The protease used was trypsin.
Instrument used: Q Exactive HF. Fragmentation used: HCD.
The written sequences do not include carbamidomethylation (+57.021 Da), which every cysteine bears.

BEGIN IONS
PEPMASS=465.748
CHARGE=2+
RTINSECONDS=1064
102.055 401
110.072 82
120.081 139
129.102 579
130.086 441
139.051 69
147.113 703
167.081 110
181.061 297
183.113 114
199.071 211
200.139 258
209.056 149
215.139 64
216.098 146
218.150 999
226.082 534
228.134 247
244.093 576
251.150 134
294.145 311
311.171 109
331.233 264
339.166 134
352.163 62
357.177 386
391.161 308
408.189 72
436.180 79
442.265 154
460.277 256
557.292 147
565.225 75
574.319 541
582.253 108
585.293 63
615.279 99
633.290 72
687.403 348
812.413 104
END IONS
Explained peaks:
m/z 147.113: y1 +K
m/z 218.150: y2 +A
m/z 331.233: y3 +I
m/z 460.277: y4 +E
m/z 574.319: y5 +N
m/z 687.403: y6 +L
m/z 244.093: b2 +EN
m/z 357.177: b3 +L
m/z 129.102: y1-H2O
m/z 130.086: y1-NH3
m/z 200.139: y2-H2O
m/z 442.265: y4-H2O
m/z 557.292: y5-NH3
m/z 226.082: b2-H2O
m/z 339.166: b3-H2O
m/z 582.253: b5-H2O
m/z 102.055: a1
m/z 216.098: a2
m/z 228.134: internal-NL
Suggested sequence: ENLNEIAK (prob. 99%)
Elemental formula: C39H67N11O15
Calculated mass: 929.4818 Da
Cleavages seen: 6 of 7
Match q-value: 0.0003
Neutral mass: 929.481 Da
Order not shown by the fragments: E1-N2